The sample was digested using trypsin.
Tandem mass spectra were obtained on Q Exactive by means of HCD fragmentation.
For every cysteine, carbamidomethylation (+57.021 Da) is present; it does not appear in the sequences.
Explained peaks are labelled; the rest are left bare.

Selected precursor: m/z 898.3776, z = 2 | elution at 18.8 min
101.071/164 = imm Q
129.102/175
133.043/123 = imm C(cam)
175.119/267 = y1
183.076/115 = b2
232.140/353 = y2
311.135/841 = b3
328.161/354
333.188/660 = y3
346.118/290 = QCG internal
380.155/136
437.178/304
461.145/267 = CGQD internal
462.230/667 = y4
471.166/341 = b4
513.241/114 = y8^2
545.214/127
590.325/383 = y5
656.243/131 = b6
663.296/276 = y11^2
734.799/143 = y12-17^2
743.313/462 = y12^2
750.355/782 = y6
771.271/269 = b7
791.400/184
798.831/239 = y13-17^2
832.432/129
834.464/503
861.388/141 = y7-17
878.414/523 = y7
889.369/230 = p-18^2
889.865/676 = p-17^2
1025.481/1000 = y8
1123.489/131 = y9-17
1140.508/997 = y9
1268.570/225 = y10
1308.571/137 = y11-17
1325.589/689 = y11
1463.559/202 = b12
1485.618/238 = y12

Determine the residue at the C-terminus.
The residue is arginine (R).

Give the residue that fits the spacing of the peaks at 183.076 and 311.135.
The gap equals 128.059 and corresponds to glutamine (Q), which has a residue mass of 128.059.

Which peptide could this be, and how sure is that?
[Gln->pyro-Glu]-QAQCGQDFQCKETGR, 99%

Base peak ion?
m/z 1025.481 corresponds to y8, i.e. the last 8 residues (FQCKETGR), charge 1+.

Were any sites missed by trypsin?
1, C-terminal to K11.